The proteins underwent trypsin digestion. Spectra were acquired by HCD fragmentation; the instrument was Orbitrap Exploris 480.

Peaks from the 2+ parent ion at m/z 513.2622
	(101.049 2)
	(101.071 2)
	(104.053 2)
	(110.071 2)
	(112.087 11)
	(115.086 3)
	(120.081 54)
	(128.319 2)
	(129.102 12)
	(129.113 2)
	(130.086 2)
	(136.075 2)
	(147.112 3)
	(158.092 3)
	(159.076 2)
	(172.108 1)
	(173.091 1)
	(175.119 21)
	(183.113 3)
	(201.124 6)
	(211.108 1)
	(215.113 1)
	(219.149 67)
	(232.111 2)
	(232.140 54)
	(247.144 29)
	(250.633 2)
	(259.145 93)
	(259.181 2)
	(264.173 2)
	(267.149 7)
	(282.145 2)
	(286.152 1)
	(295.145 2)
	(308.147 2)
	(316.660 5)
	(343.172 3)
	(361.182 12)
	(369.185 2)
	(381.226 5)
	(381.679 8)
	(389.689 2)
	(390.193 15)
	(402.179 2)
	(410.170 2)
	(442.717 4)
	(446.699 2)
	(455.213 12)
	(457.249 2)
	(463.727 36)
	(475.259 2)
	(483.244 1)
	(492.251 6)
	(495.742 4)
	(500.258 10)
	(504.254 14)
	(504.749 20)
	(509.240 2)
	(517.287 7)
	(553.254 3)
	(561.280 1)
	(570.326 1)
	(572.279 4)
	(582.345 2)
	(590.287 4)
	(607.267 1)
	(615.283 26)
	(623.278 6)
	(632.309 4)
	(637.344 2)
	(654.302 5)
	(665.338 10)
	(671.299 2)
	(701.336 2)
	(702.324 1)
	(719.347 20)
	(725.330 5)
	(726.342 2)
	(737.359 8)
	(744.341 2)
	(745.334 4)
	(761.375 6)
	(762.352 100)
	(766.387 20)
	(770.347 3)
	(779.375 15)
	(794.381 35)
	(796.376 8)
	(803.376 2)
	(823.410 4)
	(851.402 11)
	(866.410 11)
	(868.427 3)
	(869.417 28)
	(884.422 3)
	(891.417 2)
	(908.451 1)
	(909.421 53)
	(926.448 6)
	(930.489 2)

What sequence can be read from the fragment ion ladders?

A neutral mass of 1024.510 Da follows from the precursor at m/z 513.2622 with charge 2+.

Series: y; read from: C-terminus; start: water plus a proton (19.018):
y1 175.119: +156.101 = R
y2 232.140: +57.021 = G
y3 361.182: +129.042 = E
y4 517.287: +156.105 = R
y5 632.309: +115.022 = D
y6 779.375: +147.066 = F
y7 926.448: +147.073 = F
Spacing between the final y ion and MH+: 99.07 = V

Take a proton (1.007) as the start and read the b series from the N-terminus:
b2 247.144: +246.137 = a gap consistent with F + V
b4 509.240: +262.096 = a gap consistent with D + F, or M + M
b5 665.338: +156.098 = R
b6 794.381: +129.043 = E
b7 851.402: +57.021 = G
Step from the last b ion to MH+ less water: 156.10 = R

Assigned peptide VFFDREGR, theoretical mass 1024.509 Da.

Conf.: high, 99%
Annotated peaks:
- y6-NH3+, 762.352
- y4++, 259.145
- a2+, 219.149
- y2+, 232.140
- immonium F, 120.081
- y7-NH3+, 909.421
- y7++, 463.727
- b6+, 794.381
- b2+, 247.144
- y5-NH3+, 615.283
- y1+, 175.119
- p-NH3++, 504.749
- a6+, 766.387
- y6+, 779.375
- y6++, 390.193
- p-H2O++, 504.254
- y3+, 361.182
- y7-NH3++, 455.213
- immonium R-NH3, 112.087
- b7+, 851.402
- b5+, 665.338
- y4-NH3+, 500.258
- y6-NH3++, 381.679
- int(FF-CO), 267.149
- y4+, 517.287
- y7+, 926.448
- y6-H2O+, 761.375
- y5++, 316.660
- y5+, 632.309
- a7+, 823.410
- y1-NH3+, 158.092
- y3-H2O+, 343.172
- int(FFD), 410.170
- a5+, 637.344
- b4+, 509.240
- int(FF), 295.145
- y4-NH3++, 250.633
- y5-NH3++, 308.147
- immonium R, 129.113
- int(RE), 286.152
- y2-NH3+, 215.113